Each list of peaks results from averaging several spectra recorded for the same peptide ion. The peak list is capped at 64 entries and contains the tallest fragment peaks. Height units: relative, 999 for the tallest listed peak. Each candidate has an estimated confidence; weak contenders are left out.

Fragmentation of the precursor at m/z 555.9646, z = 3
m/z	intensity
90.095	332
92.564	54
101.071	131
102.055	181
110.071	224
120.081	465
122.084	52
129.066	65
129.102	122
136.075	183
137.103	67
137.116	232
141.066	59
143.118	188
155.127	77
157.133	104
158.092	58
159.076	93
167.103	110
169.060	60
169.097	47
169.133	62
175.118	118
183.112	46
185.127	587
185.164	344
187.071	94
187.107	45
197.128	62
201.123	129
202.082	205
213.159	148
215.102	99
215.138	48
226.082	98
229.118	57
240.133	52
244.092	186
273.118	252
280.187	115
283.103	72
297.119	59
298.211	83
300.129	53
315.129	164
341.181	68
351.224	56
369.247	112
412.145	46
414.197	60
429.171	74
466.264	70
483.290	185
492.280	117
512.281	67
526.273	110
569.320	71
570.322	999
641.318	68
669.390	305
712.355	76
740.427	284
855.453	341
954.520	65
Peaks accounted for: y1 +R[+10.0083] 185.13; y2 +I 298.21; y3 +A 369.25; y4 +N 483.29; y5 +S 570.32; y6 +V 669.39; y7 +A 740.43; y8 +D 855.45; y9 +V 954.52; b2 +VI 213.16; b5 +GQN 512.28; b6 +E 641.32; b7 +A 712.36; y4-NH3 466.26; a2 185.16; int DA-CO 159.08; int VS-H2O 169.10; int DA 187.07; int VS 187.11; int SN 202.08; int VD 215.10; int NE-H2O 226.08; int NE 244.09; int SNA 273.12; int NEA-H2O 297.12; int GQN 300.13; int NEA 315.13; int NEAV 414.20; int GQNE 429.17; imm(Q) 101.07; imm(E) 102.06
Peptide: VIGQNEAVDAVSNAIR[+10.0083] (near certain, 99%)
Intensity explained: 60%
Bond coverage: 12 of 15
From protein: Chaperone protein ClpB (clpB, P63284)
Residues: 570-585
Organism: Escherichia coli
Order not shown by the fragments: V1-I2, G3-N5

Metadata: Source species: Escherichia coli. MS2 fragmentation method: HCD.